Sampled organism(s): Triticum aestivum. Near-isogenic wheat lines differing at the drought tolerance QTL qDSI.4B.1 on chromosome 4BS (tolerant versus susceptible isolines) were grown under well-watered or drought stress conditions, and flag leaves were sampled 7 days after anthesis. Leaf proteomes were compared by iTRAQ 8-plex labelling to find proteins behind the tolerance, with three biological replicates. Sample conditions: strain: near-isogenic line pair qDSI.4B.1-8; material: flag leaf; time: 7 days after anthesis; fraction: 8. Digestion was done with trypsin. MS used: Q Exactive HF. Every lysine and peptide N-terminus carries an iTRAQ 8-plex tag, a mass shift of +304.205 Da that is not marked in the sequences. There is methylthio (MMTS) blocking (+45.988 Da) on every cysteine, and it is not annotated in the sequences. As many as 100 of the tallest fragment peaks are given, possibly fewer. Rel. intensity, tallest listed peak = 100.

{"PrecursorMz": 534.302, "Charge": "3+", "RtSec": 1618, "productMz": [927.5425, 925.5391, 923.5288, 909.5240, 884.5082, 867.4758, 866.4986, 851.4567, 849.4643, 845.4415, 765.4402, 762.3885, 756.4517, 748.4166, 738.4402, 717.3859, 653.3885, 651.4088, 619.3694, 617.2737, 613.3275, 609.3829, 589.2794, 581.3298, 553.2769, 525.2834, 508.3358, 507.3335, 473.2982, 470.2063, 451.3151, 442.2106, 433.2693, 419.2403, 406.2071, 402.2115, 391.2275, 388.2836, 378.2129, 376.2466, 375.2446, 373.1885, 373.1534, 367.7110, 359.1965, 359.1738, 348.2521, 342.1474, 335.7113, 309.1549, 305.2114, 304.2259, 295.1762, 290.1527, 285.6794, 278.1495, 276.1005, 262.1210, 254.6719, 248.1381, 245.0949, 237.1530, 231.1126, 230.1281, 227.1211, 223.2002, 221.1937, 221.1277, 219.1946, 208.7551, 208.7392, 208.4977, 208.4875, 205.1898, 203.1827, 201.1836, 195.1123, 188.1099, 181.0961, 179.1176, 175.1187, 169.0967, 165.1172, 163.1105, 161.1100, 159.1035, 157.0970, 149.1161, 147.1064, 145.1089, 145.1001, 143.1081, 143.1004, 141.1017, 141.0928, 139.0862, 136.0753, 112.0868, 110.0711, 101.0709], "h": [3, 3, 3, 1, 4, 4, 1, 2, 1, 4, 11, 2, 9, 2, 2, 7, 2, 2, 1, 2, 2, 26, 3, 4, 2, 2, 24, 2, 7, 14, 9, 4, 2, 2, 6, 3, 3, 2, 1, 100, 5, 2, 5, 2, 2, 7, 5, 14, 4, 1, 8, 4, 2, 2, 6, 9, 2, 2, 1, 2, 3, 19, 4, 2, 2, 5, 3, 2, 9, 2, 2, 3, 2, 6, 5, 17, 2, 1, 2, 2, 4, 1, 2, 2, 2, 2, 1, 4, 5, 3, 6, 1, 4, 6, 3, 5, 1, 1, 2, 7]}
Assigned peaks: 101.07: Imm-Q, 254.67: y2++, 305.21: whole tag, 342.15: int. PPM[Oxidation], 348.25: a1, 373.15: int. PM[Oxidation]Q, 376.25: b1, 451.32: y1, 470.21: int. PPM[Oxidation]Q, 473.30: b2, 508.34: y2, 581.33: y8-CH4SO++, 609.38: y3, 613.33: y8++, 617.27: int. PPM[Oxidation]QF, 653.39: b4-CH4SO, 717.39: b4, 738.44: y4-H2O, 756.45: y4, 845.44: b5, 866.50: y5-H2O, 867.48: y5-NH3, 884.51: y5
Candidate peptides:
  APPM[Oxidation]QFTGK (very strong)
PTMs: oxidation on M4
Calculated mass: 1599.8904 Da
Share of listed intensity explained: 50%
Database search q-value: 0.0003
Neutral mass: 1599.884 Da
Order not shown by the fragments: P3-M4